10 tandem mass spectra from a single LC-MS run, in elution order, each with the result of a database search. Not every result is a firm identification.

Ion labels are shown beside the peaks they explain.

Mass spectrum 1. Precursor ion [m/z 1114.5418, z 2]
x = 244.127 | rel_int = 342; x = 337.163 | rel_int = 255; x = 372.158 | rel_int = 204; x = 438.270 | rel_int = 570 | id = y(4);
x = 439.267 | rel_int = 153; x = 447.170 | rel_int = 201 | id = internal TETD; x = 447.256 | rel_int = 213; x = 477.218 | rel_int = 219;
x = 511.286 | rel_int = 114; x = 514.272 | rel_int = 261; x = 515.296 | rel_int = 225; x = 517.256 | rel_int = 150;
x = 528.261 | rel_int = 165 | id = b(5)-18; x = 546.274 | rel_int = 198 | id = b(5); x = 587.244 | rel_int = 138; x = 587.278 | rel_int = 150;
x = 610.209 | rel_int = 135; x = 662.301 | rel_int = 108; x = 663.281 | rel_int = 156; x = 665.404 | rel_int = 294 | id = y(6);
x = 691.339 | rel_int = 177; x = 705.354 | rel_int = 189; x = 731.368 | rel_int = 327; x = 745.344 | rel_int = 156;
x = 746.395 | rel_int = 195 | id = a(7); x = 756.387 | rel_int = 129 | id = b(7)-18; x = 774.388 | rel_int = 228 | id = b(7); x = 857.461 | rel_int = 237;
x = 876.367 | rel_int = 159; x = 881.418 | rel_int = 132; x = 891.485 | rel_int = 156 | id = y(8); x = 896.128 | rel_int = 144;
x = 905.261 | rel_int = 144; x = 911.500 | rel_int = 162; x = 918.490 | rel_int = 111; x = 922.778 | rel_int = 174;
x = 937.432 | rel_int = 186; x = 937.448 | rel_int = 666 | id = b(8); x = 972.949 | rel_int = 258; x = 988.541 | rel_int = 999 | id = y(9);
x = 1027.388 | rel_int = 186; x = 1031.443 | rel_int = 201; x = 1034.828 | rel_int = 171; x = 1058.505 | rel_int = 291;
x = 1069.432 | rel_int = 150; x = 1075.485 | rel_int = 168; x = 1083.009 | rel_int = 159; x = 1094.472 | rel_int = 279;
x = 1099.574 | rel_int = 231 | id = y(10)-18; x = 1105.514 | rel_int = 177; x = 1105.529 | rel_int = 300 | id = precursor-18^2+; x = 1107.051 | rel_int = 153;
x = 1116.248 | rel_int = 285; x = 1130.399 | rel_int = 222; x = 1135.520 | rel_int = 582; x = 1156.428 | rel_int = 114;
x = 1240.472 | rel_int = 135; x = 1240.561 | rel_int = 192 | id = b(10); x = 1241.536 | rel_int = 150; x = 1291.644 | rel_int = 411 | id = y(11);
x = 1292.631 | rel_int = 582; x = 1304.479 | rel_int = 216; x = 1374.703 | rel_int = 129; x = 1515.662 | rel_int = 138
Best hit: TLTETDLYC(+71.04)EPPEVQPPPK - fairly confident, 90%
Matched intensity: 33%
From protein: Plexin-B2 (PLXNB2, O15031)
Observed mass: 2227.069 Da

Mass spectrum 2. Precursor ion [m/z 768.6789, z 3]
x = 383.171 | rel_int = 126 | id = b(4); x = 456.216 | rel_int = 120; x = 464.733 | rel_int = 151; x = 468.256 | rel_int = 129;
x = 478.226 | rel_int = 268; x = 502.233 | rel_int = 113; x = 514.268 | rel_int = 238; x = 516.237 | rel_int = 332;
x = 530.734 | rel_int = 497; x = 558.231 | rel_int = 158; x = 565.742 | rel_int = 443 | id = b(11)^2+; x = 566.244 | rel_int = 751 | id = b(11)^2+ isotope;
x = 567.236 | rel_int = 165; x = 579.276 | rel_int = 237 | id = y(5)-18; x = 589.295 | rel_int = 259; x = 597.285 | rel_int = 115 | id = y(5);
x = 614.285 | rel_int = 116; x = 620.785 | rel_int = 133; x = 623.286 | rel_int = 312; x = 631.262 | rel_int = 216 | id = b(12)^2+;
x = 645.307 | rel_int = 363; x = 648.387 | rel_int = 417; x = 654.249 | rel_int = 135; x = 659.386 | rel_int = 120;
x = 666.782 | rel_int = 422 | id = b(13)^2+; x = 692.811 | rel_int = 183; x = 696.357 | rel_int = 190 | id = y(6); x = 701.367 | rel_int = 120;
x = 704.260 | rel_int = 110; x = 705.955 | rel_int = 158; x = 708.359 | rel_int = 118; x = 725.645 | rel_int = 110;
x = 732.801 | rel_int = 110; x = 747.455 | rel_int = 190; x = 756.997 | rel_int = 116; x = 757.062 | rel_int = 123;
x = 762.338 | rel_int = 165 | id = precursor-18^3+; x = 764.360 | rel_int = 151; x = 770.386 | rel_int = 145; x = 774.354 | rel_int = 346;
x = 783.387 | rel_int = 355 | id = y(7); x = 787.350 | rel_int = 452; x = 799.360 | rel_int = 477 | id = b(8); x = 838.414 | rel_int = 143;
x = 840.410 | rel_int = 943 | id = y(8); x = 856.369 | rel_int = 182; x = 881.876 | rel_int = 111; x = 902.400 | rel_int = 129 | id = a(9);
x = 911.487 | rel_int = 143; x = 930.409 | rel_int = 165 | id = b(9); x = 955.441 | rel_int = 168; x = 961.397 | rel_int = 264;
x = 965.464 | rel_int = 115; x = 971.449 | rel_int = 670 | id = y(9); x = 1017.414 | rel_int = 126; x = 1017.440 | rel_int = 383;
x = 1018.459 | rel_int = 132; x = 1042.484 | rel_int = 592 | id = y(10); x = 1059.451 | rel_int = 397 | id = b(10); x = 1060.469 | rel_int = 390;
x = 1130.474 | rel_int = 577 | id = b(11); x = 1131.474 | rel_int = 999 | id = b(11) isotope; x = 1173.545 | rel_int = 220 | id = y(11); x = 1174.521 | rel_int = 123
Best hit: ASSHSTDLMEAMAMGSVEASYK via the M+1 peak - fairly confident, 90%
Matched intensity: 48%
Observed mass: 2303.015 Da (M+1 peak)
Probable second peptide in the scan: SWHNVYC(+71.04)VINNQEMGFYK, charge 3, m/z 768.35; its peaks: y(4) 514.268, y(5) 645.307, y(6) 774.354, b(6) 787.350, b(7) 961.397, b(8) 1060.469

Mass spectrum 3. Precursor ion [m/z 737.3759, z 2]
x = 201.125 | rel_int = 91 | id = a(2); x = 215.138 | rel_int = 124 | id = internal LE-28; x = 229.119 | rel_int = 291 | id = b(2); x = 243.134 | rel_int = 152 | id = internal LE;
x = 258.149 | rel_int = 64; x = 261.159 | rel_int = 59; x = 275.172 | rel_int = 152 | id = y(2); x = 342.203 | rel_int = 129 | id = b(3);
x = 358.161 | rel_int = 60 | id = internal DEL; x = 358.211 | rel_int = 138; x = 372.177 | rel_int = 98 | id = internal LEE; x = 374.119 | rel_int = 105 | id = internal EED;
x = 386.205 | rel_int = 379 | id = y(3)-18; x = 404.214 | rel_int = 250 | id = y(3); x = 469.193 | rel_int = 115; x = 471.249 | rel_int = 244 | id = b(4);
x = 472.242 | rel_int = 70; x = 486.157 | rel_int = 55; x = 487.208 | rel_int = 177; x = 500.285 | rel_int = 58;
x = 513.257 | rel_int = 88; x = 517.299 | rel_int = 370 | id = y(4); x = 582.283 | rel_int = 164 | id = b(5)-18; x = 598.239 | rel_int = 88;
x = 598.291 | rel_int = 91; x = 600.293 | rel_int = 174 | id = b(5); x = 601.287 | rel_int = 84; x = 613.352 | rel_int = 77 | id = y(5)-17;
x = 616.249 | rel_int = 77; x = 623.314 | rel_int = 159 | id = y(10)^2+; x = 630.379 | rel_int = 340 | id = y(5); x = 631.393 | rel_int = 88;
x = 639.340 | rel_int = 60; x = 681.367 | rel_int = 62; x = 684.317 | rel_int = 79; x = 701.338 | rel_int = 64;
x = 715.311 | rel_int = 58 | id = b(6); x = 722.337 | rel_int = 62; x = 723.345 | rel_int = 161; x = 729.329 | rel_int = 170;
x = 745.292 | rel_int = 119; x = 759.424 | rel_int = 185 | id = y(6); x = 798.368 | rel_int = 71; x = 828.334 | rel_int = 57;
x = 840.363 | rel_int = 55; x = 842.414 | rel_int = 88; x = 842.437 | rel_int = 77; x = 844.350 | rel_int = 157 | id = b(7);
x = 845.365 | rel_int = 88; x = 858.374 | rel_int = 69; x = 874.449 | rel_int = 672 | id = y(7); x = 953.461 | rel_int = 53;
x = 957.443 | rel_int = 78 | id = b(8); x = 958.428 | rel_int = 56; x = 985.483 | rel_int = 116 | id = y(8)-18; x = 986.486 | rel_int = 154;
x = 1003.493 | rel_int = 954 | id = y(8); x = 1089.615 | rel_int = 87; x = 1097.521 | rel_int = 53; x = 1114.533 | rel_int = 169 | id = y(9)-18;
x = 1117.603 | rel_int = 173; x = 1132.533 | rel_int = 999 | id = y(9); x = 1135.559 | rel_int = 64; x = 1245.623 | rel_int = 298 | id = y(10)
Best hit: DLLEEDELLEQK - confident, 99%
Matched intensity: 69%
From protein: Tyrosine-protein phosphatase non-receptor type 23 (PTPN23, Q9H3S7)
Observed mass: 1472.737 Da

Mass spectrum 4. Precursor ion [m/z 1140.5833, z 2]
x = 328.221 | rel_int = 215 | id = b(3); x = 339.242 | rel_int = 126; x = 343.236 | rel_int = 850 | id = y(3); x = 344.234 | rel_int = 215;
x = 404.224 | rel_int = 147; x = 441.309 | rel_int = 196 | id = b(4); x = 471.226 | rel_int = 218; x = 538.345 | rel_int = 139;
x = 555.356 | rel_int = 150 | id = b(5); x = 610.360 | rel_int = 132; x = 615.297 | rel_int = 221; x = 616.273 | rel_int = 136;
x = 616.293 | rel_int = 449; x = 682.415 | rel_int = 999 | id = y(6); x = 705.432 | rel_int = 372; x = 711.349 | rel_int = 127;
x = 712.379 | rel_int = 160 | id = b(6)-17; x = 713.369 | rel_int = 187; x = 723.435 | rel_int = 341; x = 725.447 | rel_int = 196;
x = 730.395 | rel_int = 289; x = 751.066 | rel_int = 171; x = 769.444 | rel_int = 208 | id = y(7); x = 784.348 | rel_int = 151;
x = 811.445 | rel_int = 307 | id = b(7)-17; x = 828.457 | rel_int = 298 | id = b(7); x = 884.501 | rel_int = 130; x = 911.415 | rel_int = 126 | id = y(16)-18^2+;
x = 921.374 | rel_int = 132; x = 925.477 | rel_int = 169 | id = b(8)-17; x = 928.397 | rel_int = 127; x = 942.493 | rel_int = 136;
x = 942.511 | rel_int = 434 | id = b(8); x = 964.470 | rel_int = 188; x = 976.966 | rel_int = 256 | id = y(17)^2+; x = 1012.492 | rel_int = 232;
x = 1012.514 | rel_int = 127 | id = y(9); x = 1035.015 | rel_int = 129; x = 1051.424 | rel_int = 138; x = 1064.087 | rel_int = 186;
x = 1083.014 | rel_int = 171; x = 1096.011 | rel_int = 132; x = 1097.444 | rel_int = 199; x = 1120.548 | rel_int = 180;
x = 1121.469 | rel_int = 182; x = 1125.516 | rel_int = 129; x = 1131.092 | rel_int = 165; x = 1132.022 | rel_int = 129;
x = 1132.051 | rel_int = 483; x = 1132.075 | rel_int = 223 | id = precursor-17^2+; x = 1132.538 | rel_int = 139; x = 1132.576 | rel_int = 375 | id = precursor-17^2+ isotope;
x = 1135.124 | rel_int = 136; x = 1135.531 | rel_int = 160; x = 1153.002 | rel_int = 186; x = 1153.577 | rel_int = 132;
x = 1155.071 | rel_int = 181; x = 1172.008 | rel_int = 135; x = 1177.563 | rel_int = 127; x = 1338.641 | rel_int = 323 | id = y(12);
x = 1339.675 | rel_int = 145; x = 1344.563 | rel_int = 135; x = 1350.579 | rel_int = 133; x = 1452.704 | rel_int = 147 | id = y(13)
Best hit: TLILNC(+71.04)VNPDNENSPEIPVK - fairly confident, 90%
Matched intensity: 40%
From protein: Plexin-A2 (PLXNA2, O75051)
Observed mass: 2279.152 Da

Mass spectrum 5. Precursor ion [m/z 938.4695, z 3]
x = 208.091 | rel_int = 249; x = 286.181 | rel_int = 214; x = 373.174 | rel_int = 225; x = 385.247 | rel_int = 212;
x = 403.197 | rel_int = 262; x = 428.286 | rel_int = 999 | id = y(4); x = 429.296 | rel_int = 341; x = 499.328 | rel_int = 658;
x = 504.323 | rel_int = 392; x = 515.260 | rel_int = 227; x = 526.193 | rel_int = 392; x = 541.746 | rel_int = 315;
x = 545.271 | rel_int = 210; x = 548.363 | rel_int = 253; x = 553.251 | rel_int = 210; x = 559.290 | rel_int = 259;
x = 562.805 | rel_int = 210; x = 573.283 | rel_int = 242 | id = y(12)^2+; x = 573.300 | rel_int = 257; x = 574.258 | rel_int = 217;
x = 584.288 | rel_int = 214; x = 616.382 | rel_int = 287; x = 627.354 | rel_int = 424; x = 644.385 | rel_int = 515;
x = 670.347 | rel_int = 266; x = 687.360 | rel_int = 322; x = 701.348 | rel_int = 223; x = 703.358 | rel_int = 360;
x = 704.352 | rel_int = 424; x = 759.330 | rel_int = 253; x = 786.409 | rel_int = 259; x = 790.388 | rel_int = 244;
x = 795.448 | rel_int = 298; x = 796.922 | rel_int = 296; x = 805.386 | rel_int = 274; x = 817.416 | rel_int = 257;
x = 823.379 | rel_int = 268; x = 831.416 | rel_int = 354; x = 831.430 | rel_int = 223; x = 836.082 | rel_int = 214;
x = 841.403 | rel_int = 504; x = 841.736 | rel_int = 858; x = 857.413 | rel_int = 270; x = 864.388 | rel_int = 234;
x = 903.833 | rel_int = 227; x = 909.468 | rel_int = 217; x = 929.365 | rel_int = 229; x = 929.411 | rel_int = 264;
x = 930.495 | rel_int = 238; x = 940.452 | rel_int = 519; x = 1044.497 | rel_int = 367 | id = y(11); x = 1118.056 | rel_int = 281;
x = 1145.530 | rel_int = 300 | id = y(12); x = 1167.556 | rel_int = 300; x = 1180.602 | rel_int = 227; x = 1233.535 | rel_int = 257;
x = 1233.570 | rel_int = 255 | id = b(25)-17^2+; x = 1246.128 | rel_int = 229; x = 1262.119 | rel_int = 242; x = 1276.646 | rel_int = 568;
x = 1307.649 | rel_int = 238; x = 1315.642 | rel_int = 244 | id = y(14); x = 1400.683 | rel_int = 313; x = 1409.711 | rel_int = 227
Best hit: GIIDSTVSDQRQVVAVTGDGTNDGPALK - tentative, 60%
Observed mass: 2812.387 Da

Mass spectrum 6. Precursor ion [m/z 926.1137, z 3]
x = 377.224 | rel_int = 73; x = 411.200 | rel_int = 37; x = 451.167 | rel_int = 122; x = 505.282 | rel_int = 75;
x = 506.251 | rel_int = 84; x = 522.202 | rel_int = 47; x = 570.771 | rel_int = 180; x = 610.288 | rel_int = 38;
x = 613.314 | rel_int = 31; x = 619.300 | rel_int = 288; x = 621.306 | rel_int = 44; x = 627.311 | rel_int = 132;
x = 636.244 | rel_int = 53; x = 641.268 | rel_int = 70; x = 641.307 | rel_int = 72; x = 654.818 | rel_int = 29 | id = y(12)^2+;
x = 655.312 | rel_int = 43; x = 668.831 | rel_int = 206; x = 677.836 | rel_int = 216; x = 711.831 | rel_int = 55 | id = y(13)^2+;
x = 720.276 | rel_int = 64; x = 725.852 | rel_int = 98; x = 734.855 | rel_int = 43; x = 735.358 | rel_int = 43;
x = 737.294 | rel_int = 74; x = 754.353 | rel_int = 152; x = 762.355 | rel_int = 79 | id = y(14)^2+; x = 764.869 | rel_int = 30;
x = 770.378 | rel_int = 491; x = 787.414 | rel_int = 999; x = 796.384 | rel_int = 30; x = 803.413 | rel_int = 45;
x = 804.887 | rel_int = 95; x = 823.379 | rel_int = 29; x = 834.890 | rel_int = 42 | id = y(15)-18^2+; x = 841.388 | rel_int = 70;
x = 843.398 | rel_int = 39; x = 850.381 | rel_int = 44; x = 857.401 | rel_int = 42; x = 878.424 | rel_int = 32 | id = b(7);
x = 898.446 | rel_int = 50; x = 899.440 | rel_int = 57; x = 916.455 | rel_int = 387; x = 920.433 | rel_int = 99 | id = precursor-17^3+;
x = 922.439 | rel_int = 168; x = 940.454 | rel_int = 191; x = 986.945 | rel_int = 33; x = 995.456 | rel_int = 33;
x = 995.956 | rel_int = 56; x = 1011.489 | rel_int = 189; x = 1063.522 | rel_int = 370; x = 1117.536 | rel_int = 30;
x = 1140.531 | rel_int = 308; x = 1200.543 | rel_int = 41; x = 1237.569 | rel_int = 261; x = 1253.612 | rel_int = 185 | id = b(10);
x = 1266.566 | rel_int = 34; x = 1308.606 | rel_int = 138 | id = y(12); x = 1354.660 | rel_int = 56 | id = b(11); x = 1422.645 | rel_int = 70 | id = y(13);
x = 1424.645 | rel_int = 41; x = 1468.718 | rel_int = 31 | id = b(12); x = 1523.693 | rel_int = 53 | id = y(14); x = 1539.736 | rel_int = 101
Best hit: FINDLM(+15.99)QVLYTNEYMATHSLTGAK - tentative, 60%
Observed mass: 2775.319 Da

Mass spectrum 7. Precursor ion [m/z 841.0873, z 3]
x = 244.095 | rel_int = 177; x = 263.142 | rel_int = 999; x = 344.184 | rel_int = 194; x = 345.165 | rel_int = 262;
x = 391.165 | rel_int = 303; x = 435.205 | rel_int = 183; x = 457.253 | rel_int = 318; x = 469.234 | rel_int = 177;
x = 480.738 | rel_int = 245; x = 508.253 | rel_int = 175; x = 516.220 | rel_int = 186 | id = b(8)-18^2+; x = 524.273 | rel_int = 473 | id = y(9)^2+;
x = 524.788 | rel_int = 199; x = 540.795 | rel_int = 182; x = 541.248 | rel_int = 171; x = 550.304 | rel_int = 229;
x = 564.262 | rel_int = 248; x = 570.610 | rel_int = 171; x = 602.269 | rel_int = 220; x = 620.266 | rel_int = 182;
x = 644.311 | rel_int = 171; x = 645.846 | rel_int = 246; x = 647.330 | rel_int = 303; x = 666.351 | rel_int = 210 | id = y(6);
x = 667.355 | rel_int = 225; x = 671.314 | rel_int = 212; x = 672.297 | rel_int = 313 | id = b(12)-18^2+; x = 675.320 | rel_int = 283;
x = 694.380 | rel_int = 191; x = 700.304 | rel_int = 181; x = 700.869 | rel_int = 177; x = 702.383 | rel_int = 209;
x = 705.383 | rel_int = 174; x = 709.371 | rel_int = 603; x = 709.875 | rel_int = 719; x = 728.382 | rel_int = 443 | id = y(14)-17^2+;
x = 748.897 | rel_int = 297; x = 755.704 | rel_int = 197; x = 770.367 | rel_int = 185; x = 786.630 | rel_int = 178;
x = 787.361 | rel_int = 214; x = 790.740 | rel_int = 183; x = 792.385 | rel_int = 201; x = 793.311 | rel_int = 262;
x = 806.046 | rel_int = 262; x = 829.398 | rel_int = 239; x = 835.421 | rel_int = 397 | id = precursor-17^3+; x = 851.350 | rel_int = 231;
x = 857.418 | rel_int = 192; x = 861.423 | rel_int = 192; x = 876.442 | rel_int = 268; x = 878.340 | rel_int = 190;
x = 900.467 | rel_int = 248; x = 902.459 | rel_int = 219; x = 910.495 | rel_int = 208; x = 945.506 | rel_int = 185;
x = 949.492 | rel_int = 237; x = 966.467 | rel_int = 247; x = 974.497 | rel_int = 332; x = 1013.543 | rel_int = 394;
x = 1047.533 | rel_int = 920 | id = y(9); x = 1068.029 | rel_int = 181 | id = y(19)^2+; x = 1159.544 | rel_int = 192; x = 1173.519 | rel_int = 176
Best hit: EKEQC(+71.04)C(+71.04)VSLAAGLPHFSSGIFR - tentative, 60%
Observed mass: 2520.240 Da

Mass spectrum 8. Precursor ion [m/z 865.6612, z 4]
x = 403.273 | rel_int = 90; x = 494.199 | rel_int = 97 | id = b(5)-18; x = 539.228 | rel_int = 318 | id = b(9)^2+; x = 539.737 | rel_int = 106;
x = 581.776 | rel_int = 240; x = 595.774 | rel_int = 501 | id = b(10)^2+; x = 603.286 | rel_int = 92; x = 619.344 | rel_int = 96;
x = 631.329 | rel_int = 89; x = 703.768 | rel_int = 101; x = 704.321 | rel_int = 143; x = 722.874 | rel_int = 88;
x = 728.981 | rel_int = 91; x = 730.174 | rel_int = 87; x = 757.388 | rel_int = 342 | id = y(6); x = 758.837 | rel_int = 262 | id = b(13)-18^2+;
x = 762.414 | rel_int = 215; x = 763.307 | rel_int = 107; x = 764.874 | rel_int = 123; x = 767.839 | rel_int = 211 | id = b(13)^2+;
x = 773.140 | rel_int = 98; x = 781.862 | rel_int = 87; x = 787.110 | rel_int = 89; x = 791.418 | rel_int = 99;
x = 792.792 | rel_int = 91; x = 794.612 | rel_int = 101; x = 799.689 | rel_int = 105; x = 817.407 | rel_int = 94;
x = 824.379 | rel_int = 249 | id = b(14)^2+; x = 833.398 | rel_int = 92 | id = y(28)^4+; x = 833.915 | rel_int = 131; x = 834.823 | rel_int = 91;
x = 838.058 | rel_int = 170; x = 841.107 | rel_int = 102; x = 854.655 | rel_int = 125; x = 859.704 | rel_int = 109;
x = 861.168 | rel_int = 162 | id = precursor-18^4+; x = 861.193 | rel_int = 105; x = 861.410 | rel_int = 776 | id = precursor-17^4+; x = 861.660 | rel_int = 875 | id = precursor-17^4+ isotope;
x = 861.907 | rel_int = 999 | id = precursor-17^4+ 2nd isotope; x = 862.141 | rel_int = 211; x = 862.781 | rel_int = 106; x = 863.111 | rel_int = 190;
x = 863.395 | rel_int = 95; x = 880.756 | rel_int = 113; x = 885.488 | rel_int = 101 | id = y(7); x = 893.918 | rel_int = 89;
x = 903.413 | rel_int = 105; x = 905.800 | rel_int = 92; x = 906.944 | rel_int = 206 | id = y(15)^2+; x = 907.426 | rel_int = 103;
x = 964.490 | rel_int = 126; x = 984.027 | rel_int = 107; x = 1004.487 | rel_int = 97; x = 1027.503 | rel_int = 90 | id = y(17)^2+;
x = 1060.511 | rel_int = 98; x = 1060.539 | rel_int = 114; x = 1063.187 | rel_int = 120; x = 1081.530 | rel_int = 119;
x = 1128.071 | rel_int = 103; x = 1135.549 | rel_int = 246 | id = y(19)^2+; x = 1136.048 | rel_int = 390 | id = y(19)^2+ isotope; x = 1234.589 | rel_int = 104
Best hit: EGSTHNWQHITDQIGMFC(+71.04)FTGLKPEQVER - fairly confident, 90%
Matched intensity: 52%
From protein: Aspartate aminotransferase, mitochondrial (GOT2, P00505)
Observed mass: 3458.616 Da

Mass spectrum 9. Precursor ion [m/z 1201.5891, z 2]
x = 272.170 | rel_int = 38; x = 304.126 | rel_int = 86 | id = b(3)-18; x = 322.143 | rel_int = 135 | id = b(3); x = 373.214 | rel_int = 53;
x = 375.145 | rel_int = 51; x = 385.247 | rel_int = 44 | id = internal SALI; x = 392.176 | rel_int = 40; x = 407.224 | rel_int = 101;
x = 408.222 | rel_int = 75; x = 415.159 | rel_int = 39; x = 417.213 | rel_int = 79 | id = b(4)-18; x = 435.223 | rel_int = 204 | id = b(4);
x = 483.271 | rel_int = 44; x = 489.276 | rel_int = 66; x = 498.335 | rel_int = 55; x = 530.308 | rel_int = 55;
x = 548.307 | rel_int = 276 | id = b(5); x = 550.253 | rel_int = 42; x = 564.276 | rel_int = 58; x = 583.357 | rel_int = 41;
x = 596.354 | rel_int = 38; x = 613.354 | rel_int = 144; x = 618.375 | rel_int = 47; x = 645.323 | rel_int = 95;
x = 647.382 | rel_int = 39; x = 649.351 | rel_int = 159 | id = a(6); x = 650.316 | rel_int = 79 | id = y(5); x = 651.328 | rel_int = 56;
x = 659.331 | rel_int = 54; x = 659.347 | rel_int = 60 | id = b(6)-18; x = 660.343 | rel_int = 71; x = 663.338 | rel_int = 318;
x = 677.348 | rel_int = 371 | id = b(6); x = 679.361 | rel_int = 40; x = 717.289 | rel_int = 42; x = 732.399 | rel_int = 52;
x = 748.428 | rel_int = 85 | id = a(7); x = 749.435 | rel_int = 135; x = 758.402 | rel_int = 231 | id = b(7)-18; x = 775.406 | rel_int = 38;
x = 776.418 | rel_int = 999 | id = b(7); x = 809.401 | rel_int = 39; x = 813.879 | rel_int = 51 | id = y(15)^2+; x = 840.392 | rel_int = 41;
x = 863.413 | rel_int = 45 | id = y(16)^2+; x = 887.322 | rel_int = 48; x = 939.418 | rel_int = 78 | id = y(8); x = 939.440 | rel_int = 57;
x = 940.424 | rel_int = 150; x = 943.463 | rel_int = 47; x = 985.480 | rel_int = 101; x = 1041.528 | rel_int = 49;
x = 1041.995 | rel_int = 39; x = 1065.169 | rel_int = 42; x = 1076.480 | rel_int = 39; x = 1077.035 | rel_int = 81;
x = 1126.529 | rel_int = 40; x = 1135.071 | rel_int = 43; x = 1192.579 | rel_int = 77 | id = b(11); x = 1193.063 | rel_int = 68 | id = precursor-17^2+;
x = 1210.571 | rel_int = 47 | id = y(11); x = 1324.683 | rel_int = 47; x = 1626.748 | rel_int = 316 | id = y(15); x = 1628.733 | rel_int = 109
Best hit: YSALIEVPDGFTAVMSASTWEK - fairly confident, 90%
Matched intensity: 55%
From protein: Aminopeptidase B (RNPEP, Q9H4A4)
Observed mass: 2401.164 Da

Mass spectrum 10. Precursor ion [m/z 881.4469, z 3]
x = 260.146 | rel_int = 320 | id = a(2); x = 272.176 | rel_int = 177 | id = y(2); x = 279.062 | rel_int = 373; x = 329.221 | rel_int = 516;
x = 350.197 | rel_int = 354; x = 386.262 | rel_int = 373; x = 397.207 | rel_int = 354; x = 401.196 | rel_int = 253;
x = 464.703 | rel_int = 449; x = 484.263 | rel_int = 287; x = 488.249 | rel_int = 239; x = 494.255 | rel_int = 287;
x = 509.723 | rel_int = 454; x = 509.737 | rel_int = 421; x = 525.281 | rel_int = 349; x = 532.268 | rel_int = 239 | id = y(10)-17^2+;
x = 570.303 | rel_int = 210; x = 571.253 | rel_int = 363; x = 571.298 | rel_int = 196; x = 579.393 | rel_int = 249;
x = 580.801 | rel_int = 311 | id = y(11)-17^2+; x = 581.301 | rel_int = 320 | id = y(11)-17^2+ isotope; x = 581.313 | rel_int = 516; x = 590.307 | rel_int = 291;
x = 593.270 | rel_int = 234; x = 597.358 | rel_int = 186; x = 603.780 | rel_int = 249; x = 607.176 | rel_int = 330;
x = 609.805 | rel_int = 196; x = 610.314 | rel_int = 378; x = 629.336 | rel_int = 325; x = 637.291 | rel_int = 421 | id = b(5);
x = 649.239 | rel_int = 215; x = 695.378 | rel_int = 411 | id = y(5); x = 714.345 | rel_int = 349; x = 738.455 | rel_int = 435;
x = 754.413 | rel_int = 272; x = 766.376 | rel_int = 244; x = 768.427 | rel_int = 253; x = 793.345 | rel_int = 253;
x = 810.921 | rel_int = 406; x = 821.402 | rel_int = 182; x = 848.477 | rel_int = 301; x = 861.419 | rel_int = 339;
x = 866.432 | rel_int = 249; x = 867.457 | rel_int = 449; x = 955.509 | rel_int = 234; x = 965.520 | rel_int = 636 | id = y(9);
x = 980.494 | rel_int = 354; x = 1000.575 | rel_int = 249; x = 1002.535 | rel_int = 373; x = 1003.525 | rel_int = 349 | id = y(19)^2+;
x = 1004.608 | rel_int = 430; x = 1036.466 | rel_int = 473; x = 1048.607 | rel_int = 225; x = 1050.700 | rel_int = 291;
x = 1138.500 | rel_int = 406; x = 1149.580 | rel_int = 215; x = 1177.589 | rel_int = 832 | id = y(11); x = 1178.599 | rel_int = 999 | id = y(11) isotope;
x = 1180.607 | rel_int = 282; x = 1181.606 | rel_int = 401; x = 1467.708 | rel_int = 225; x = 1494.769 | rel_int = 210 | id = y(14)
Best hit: C(+71.04)LFAMPETAIGLFPDVGGGYFLPR - fairly confident, 90%
Matched intensity: 24%
From protein: 3-hydroxyisobutyryl-CoA hydrolase, mitochondrial (HIBCH, Q6NVY1)
Observed mass: 2641.319 Da

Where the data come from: Species sampled: Homo sapiens. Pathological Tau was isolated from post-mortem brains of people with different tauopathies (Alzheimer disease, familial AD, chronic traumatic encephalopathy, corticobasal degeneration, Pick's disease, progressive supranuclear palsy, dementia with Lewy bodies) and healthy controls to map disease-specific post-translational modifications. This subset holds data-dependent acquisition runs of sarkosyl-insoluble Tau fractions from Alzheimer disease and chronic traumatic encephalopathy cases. Sample conditions: material: cerebral cortex; clinical group: Alzheimer disease; extract: sarkosyl-insoluble fraction. Proteolytic enzyme: trypsin. Note that the instrument was timsTOF Pro.